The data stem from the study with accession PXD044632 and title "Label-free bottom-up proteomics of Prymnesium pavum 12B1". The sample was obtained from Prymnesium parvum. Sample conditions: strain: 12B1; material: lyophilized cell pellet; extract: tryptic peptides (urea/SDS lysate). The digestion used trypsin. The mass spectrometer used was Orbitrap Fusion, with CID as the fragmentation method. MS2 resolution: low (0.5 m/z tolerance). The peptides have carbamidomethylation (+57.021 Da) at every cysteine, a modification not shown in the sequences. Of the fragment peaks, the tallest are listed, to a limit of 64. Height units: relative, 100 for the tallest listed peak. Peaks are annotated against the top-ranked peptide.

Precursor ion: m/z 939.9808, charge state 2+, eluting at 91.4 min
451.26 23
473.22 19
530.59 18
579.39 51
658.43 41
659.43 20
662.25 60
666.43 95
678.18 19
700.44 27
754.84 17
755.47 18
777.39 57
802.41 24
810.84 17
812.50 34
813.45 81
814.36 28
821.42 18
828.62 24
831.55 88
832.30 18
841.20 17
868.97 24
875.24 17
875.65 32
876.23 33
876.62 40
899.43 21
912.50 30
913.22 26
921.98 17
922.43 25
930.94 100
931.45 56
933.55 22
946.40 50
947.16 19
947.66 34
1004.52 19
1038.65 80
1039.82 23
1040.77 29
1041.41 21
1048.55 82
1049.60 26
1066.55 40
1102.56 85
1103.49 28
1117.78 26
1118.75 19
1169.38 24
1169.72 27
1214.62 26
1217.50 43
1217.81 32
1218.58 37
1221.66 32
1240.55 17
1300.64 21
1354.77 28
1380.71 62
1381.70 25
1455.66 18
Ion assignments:
- 473.22: y4
- 530.59: y5
- 700.44: y7
- 831.55: y8
- 946.40: y9
- 1102.56: y11
- 1217.50: y12
- 1380.71: y13
- 754.84: y14++
- 812.50: y15++
- 868.97: y16++
- 662.25: b6
- 777.39: b7
- 933.55: b9
- 1048.55: b10
- 813.45: y8-H2O
- 930.94: precursor-H2O++
- 814.36: y8-H2O 13C
- 1049.60: b10 13C
- 1103.49: y11 13C
- 1381.70: y13 13C
Possible identities:
- AAIDKYDGVDMGLGNVLK (99%)
Modified residues: none
Chemical formula: C82H135N21O27S
Precursor mass error: -4.6 ppm
Matched intensity: 44%
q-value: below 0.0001
Protein: RRM domain-containing protein (AB1Y20_019138, A0AB34JTH0)
Neutral mass: 1877.947 Da
Residues whose order the peaks leave open: G8-V9, G12-L13, N15-K18